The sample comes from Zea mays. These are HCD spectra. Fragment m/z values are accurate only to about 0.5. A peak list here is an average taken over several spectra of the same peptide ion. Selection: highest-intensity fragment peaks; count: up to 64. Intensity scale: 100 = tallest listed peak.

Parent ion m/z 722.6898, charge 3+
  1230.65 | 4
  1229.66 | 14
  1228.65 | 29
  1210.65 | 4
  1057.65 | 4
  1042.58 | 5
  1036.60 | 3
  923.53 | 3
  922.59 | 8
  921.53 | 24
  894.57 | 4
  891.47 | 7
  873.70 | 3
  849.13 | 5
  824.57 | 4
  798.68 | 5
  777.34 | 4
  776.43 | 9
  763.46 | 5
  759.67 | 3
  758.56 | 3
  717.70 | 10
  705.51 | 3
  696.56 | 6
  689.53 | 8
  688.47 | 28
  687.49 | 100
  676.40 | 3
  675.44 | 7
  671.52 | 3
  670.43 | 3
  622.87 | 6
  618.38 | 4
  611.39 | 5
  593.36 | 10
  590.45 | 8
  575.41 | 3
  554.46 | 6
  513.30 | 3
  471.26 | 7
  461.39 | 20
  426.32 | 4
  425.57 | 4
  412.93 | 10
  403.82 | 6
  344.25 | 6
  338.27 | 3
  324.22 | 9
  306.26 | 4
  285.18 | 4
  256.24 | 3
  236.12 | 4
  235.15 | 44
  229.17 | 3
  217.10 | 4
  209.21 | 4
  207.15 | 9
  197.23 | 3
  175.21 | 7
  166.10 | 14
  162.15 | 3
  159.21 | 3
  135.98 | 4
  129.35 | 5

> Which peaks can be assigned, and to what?
175.21 is y1 +R | 590.45 is y5 | 687.49 is y6 +P | 344.25 is y6^2 | 824.57 is y7 +H | 412.93 is y7^2 | 921.53 is y8 +P | 461.39 is y8^2 | 1036.60 is y9 +D | 622.87 is y11^2 +HA | 696.56 is y12^2 +F | 798.68 is y14^2 +GF | 849.13 is y15^2 +T | 670.43 is y6-17 | 338.27 is b3-17 | 611.39 is b6-17 | 758.56 is b7-17 | 1042.58 is b9-17 | 1228.65 is b11-17 | 894.57 is a8 | 688.47 is y6 isotope | 1229.66 is b11-17 isotope

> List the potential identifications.
QLLDTGFFHADPHPGNMIR (99%)

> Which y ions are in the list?
y1, y5, y6, y7, y8, y9, y11, y12, y14 and y15.

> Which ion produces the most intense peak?
You are looking at y6 at m/z 687.49, which corresponds to the last 6 residues (PGNMIR), charge 1+.